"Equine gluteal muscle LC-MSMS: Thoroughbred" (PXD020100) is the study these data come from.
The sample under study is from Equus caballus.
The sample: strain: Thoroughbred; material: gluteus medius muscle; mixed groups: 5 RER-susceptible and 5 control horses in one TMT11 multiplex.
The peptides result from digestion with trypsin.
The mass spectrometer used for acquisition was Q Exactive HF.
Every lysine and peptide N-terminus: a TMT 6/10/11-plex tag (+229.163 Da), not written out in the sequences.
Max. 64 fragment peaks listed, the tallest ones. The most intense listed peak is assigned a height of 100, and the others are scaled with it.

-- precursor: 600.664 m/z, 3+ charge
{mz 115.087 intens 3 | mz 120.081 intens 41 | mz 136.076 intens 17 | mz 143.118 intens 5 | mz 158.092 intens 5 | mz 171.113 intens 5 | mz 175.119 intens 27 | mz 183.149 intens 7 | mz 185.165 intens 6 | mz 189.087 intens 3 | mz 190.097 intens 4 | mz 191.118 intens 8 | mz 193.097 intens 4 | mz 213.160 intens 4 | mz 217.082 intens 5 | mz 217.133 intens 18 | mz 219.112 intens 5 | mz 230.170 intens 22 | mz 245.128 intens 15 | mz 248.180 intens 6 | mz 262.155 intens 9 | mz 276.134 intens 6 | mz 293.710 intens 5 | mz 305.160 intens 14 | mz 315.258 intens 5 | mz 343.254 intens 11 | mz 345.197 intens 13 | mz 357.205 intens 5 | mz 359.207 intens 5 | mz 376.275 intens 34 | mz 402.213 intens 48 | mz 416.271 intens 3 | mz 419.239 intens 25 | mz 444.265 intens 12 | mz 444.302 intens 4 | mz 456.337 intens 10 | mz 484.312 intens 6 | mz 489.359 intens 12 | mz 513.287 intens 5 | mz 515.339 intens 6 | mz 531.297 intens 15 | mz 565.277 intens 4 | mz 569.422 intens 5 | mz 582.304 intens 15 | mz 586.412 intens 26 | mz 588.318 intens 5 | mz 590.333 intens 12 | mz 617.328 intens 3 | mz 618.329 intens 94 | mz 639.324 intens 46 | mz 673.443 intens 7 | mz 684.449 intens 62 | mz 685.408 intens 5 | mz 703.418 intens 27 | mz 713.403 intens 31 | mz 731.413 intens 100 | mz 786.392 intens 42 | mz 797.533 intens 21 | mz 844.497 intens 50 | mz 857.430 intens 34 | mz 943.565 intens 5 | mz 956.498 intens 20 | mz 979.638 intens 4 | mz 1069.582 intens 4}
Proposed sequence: DVSSIIVAFGYPFR
Confidence: high
PTMs: only the fixed ones
Intensity explained: 74%
Bonds covered: 12 of 13
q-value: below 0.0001
Source protein: Synaptophysin like 2 (SYPL2, F7BML1)
Location: 142-155
Organism: Equus caballus
Precursor neutral mass: 1798.970 Da
Identified fragments: y1 +R (175.12), y3 +PF (419.24), y4 +Y (582.30), y5 +G (639.32), y6 +F (786.39), y7 +A (857.43), y8 +V (956.50), y9 +I (1069.58), b1 +D (345.20), b2 +V (444.27), b3 +S (531.30), b4 +S (618.33), b5 +I (731.41), b6 +I (844.50), b7 +V (943.57), y1-NH3 (158.09), y2-NH3 (305.16), y3-NH3 (402.21), y4-NH3 (565.28), b3-H2O (513.29), b5-H2O (713.40), a2 (416.27), a4 (590.33), a5 (703.42), internal VA-CO (143.12), internal VA (171.11), internal IV-CO (185.17), internal AF-CO (191.12), internal IV (213.16), internal PF-CO (217.13), internal AF (219.11), internal PF (245.13), internal AFG (276.13), imm. F (120.08), imm. Y (136.08), intact tag (230.17)